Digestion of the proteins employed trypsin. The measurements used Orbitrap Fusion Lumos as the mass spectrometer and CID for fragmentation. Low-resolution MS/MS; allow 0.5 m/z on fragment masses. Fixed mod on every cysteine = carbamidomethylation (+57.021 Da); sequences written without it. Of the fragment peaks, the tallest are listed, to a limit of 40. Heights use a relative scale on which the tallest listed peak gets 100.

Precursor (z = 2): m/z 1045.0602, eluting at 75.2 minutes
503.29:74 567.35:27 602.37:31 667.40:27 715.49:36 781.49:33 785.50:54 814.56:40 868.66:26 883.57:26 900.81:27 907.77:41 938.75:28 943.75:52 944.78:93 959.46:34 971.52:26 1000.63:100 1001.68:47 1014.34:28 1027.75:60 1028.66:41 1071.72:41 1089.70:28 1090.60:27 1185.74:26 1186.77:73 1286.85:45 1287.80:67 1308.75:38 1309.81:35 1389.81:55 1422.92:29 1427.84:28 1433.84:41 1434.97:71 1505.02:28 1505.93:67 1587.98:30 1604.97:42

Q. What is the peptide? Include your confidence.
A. TTPSVVAFTNAGEVLVGEVAK
Match confidence: 0.99

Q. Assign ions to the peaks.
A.
| m/z | ion |
|---|---|
| 503.29 | y5 |
| 567.35 | b6-H2O |
| 602.37 | y6 |
| 715.49 | y7 |
| 785.50 | b8-H2O |
| 814.56 | y8 |
| 943.75 | y9 |
| 1000.63 | y10 |
| 1001.68 | y10 M+1 |
| 1071.72 | y11 |
| 1089.70 | b11 |
| 1185.74 | y12 |
| 1286.85 | y13 |
| 1433.84 | y14 |
| 1505.02 | y15 |

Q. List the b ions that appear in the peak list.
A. b11.

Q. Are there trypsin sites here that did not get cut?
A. There are none.

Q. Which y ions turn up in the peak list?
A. y5, y6, y7, y8, y9, y10, y11, y12, y13, y14 and y15.

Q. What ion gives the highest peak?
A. For m/z 1000.63, the assignment is y10: the last 10 residues (GEVLVGEVAK), charge 1+.